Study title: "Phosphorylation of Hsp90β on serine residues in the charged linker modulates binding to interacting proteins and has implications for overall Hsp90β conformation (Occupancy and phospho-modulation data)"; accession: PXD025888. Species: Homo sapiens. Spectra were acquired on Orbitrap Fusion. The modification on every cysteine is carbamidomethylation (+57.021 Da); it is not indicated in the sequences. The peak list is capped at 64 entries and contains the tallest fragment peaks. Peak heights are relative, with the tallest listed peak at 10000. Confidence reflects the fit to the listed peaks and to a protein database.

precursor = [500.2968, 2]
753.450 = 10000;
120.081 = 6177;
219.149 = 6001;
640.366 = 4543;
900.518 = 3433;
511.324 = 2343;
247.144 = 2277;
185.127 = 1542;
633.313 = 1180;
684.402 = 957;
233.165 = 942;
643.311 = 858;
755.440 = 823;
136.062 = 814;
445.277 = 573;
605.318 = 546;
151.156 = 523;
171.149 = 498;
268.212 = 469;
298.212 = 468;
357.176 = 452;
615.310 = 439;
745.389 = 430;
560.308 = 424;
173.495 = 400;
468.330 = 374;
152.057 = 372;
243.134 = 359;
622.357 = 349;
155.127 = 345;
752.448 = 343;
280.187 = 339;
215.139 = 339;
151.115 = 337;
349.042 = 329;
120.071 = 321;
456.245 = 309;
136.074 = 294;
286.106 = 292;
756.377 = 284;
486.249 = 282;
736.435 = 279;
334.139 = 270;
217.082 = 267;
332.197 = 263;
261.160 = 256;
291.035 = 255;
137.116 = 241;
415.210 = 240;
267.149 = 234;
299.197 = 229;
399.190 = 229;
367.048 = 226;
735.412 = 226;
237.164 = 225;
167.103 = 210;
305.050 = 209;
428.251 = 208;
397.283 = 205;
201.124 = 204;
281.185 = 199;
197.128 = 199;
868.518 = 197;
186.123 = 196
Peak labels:
120.08  imm. F
185.13  y1
215.14  int LE-28
219.15  a2
233.17  int FL-28
243.13  int LE
247.14  b2
261.16  int FL
281.19  y2-17
298.21  y2
357.18  int LEN
397.28  y3
456.25  int LENV
511.32  y4
622.36  y5-18
640.37  y5
753.45  y6
900.52  y7
ID: VFLENVIR(+10)
Assignment confidence: 99%
Formula: C40[13C]6H76N8[15N]4O12 | Calculated monoisotopic mass: 998.5788 Da | Precursor mass error: +0.2 ppm | Taxon: Homo sapiens | Order not fixed by the main ion series: none